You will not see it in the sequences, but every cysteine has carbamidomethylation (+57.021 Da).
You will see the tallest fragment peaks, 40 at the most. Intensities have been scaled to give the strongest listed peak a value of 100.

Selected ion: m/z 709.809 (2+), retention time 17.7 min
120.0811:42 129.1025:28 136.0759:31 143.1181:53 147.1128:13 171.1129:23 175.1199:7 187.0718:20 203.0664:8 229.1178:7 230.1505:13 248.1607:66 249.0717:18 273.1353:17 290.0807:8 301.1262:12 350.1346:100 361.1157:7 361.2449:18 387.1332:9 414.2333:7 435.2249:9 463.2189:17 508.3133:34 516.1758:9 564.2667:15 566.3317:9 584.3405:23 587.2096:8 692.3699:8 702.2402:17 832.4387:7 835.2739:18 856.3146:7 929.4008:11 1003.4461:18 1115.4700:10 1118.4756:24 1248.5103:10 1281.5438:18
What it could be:
1) AVGDKLPECEADD | 0.65
Neutral mass: 1417.603 Da
Marked peaks: a2 = 143.1181 | b6 = 584.3405 | b2 = 171.1129 | y2 = 249.0717 | y7 = 835.2739 | y11 = 1248.5103 | b6-H2O = 566.3317

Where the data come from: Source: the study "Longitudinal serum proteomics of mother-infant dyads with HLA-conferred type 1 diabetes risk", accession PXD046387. The sample derives from Homo sapiens. Experimental condition: material: serum; clinical group: HLA-conferred type 1 diabetes risk. Enzyme used for proteolysis: trypsin. Instrument: Q Exactive HF (fragmentation by HCD).